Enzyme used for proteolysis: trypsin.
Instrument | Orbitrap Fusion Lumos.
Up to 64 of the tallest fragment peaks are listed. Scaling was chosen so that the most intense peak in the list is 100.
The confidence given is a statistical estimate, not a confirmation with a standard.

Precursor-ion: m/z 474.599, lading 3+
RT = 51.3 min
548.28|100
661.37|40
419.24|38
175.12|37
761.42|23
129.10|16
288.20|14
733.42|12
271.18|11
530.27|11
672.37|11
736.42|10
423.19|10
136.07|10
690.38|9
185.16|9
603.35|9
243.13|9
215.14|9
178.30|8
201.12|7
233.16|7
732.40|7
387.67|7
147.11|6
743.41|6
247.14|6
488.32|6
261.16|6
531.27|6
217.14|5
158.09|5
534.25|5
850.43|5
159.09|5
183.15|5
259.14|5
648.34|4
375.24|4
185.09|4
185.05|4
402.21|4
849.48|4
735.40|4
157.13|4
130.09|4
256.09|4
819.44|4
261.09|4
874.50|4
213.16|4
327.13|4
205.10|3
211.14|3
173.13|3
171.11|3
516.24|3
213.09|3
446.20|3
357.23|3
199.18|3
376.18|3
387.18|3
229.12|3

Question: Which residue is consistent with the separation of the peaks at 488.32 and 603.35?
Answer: Taking the difference yields 115.03, in agreement with aspartate (D), residue mass 115.03.

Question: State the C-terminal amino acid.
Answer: R (arginine).

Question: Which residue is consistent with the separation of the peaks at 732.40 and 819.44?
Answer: The peaks are 87.04 apart, matching serine (S) with residue mass 87.03.

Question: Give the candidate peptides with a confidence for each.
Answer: KVFIDSAIEMLR
Assignment confidence: 99%
Alternative assignments: none close

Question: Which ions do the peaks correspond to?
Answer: 548.28: y4 | 661.37: y5 | 419.24: y3 | 175.12: y1 | 761.42: b7 | 288.20: y2 | 733.42: a7 | 271.18: y2-NH3 | 530.27: y4-H2O | 672.37: b6-H2O | 690.38: b6 | 603.35: b5 | 243.13: int IE | 215.14: int IE-CO | 201.12: int ID-CO | 233.16: int FI-CO | 732.40: y6 | 743.41: b7-H2O | 247.14: int VF | 488.32: b4 | 261.16: int FI | 158.09: y1-NH3 | 375.24: b3 | 402.21: y3-NH3 | 819.44: y7 | 261.09: int EM | 874.50: b8 | 211.14: b2-NH3 | 357.23: b3-H2O | 376.18: int FID | 229.12: int ID

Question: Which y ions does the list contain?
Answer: y1, y2, y3, y4, y5, y6 and y7.